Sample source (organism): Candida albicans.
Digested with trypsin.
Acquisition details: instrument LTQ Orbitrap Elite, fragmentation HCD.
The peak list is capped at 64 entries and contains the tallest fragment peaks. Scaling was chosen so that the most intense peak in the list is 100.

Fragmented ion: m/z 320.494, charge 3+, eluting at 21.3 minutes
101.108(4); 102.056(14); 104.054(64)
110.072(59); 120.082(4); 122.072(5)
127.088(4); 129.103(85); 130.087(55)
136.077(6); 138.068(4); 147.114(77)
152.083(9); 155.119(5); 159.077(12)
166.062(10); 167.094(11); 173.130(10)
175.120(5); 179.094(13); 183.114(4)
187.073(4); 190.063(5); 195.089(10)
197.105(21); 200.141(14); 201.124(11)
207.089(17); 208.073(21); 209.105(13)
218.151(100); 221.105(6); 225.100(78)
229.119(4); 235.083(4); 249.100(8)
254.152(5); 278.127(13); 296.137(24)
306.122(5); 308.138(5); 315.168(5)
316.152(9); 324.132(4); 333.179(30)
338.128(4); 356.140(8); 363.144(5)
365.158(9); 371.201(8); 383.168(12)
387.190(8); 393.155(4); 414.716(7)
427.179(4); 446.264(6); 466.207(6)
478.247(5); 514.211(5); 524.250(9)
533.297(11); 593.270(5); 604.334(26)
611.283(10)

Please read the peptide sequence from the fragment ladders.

The precursor at m/z 320.494 with charge 3+ has a neutral mass of 958.460 Da.

y ladder as read from the C-terminus, with water plus a proton (19.018) as the base:
y1 147.114: +128.096 = K
y2 218.151: +71.037 = A
y3 333.179: +115.028 = D
y4 446.264: +113.085 = L/I
y5 533.297: +87.033 = S
y6 604.334: +71.037 = A
Interval from the last y ion to the full peptide (MH+): 355.13 = a stretch of undetermined residues

b series, reading in from the N-terminus, initial value a proton (1.007):
b 356.140: +355.133 = a stretch of undetermined residues
b 427.179: +71.039 = A
b 514.211: +87.032 = S

From these steps alone: {355.133}ASLDAK. L stands for leucine or isoleucine, which have the same mass.

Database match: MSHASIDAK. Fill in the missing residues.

MSH weighs 355.131, for the gap of 355.133.
Its calculated mass is 958.454 Da, and the precursor gives 958.460.

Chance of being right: 99%
Marked peaks: Imm-K = 101.108 | Imm-M = 104.054 | Imm-H = 110.072 | y1-H2O = 129.103 | y1-NH3 = 130.087 | y1 = 147.114 | AS internal = 159.077 | y3++ = 167.094 | DA internal = 187.073 | SH-CO internal = 197.105 | y2-H2O = 200.141 | y2-NH3 = 201.124 | SH-H2O internal = 207.089 | HA internal = 209.105 | y2 = 218.151 | SH internal = 225.100 | ID internal = 229.119 | SHA-H2O internal = 278.127 | SHA internal = 296.137 | y3-H2O = 315.168 | y3-NH3 = 316.152 | y3 = 333.179 | b3-H2O = 338.128 | b3 = 356.140 | y7++ = 371.201 | SHAS internal = 383.168 | ASID internal = 387.190 | y8++ = 414.716 | b4 = 427.179 | y4 = 446.264 | b5 = 514.211 | y5 = 533.297 | y6 = 604.334